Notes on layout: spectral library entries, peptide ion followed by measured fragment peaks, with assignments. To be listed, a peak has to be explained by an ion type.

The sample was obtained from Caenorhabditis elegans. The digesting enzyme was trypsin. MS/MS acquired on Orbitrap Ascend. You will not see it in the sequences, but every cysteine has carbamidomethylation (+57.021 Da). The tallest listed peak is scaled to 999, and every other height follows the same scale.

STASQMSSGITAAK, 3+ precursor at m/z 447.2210
- 101.071[171] = Imm-Q
- 104.053[225] = Imm-M
- 129.102[403] = y1-H2O
- 130.086[164] = y1-NH3
- 143.081[327] = int(AA)
- 147.113[180] = y1
- 161.092[306] = a2
- 171.076[239] = b2-H2O
- 189.087[313] = b2
- 216.098[172] = int(SQ)
- 218.150[250] = y2
- 242.113[282] = b3-H2O
- 287.134[139] = int(ASQ)
- 289.187[222] = y3
- 390.234[589] = y4
- 457.204[273] = b5-H2O
- 475.214[255] = b5
- 503.317[158] = y5
- 560.342[579] = y6
- 606.255[123] = b6
- 647.372[999] = y7
- 734.404[781] = y8
- 865.448[167] = y9
How sure: 99%